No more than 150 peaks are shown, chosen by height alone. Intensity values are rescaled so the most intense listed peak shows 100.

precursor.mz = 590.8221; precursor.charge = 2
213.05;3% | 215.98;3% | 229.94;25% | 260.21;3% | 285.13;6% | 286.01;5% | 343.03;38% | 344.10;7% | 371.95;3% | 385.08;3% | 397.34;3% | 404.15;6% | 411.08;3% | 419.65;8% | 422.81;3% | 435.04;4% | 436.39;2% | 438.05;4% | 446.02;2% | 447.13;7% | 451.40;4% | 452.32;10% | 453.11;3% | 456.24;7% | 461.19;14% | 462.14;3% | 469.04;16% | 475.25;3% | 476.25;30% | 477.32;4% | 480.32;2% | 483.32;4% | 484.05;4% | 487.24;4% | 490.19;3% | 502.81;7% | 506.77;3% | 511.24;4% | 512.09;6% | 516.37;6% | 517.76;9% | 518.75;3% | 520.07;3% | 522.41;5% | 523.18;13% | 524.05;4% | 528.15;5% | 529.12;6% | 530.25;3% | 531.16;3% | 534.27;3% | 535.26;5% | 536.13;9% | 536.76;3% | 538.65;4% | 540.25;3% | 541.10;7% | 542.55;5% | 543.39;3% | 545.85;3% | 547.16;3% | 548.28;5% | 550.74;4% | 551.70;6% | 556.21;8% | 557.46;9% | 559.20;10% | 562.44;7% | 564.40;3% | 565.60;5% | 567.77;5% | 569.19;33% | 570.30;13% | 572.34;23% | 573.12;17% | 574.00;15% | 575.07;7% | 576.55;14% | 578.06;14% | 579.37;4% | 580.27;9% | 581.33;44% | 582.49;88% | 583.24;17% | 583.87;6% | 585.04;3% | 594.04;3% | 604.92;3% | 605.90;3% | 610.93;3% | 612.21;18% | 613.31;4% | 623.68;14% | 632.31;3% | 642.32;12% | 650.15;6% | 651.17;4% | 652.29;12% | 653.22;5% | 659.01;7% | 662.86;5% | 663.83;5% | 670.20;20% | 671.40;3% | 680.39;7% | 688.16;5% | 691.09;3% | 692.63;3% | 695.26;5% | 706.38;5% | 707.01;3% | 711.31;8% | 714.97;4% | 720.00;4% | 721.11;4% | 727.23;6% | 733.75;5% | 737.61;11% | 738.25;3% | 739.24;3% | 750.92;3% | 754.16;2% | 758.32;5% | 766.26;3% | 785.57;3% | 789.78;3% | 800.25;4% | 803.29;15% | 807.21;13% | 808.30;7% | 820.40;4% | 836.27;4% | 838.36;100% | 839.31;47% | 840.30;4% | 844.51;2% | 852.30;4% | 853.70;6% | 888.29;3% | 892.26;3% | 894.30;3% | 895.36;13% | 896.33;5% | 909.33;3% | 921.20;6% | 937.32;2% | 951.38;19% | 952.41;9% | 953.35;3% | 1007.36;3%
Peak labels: 569.19 y5 | 838.36 y8 | 951.38 y9 | 476.25 y9²⁺ | 229.94 b2 | 541.10 b5 | 612.21 b6 | 909.33 b9 | 213.05 b2-NH3 | 523.18 b5-H2O | 343.03 b3 or y3 | 581.33 parent-H2O²⁺ | 570.30 y5 M+1 | 613.31 b6 M+1 | 839.31 y8 M+1 | 952.41 y9 M+1
Likeliest peptide: TQLPTAPEAPR, 75%

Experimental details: The enzyme used for digestion was trypsin. Fragmented using CID. Low-resolution MS/MS; allow 0.5 m/z on fragment masses.